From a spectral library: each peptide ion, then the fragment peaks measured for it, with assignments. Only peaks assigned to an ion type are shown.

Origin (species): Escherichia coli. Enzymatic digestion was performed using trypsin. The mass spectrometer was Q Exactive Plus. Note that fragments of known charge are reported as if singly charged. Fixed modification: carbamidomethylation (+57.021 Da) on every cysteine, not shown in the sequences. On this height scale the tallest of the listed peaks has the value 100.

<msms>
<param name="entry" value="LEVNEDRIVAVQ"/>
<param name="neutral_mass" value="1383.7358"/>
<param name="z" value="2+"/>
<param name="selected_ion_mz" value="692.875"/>
<masses>130.050 147.076 215.139 243.134 246.145 534.782 969.501 1043.528 1068.561 1139.599 1142.625 1238.668</masses>
<heights>23.8 100.0 23.7 31.9 19.8 6.9 10.4 10.0 25.5 35.5 13.5 30.6</heights>
<annotation>"y_1-17" "y_1" "a_2" "b_2" "y_2" "b_9(2+)" "b_8" "y_9" "b_9" "b_10" "y_10" "b_11"</annotation>
</msms>
Probability: 0.99

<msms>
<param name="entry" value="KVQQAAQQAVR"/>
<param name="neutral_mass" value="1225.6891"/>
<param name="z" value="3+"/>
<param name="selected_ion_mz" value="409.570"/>
<masses>101.071 175.119 200.103 242.648 274.188 278.167 345.226 356.230 467.264 473.283 484.287 538.299 555.327 584.316 601.343 626.361 672.377</masses>
<heights>43.1 63.0 12.3 52.4 13.1 16.5 62.1 6.3 11.1 100.0 78.4 6.9 60.7 90.9 85.4 36.1 12.3</heights>
<annotation>"Imm-Q" "y_1" "internal-QA" "b_4(2+)" "y_2" "b_5(2+)" "y_3" "b_3" "b_4-17" "y_4" "b_4" "b_5-17" "b_5" "y_5-17" "y_5" "b_6" "y_6"</annotation>
</msms>
Probability: 0.99

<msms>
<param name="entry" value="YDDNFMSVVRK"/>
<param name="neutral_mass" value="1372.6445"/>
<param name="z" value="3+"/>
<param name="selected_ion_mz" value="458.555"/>
<masses>104.053 120.081 129.102 136.075 147.113 345.106 402.281 501.351 508.168 588.383 605.795 702.401 719.424</masses>
<heights>11.8 28.4 8.7 100.0 8.9 5.0 4.3 5.7 4.2 56.9 23.7 4.1 13.4</heights>
<annotation>"Imm-M" "Imm-F" "y_1-18" "Imm-Y" "y_1" "internal-DDN" "y_3" "y_4" "b_4" "y_5" "y_10(2+)" "y_6-17" "y_6"</annotation>
</msms>
Probability: 0.99